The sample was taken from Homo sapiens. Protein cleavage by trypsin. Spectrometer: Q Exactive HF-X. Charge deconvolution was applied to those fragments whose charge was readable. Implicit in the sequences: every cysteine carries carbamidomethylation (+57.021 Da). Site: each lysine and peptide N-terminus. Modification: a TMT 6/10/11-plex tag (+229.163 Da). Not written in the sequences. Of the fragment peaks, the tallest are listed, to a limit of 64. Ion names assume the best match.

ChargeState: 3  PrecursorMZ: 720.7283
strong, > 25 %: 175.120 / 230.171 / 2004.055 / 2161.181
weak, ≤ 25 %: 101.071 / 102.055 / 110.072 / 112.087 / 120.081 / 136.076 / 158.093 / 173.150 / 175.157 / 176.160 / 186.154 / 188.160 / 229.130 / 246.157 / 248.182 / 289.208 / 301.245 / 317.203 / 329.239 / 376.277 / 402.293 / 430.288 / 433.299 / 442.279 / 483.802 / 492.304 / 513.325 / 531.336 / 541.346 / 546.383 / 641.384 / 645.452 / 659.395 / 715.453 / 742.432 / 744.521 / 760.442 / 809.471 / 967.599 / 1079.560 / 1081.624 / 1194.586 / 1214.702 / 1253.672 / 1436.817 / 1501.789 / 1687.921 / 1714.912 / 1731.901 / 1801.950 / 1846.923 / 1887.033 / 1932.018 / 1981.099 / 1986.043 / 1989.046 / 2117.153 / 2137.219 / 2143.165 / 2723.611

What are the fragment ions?
- 101.071: Q immonium
- 112.087: R-NH3 immonium
- 120.081: F immonium
- 136.076: Y immonium
- 158.093: y1-NH3
- 175.120: y1
- 229.130: y2-NH3
- 230.171: whole tag
- 246.157: y2
- 289.208: a1
- 317.203: b1
- 402.293: a2
- 430.288: b2
- 483.802: y6++
- 513.325: b3-H2O
- 531.336: b3
- 641.384: b4-H2O
- 659.395: b4
- 742.432: b5-H2O
- 760.442: b5
- 1079.560: b8
- 1081.624: y7
- 1194.586: b9
- 1253.672: y9
- 1501.789: y11
- 1714.912: b11
- 1801.950: b12

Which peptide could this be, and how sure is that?
1) SLTQTFGDDKYSLAR | high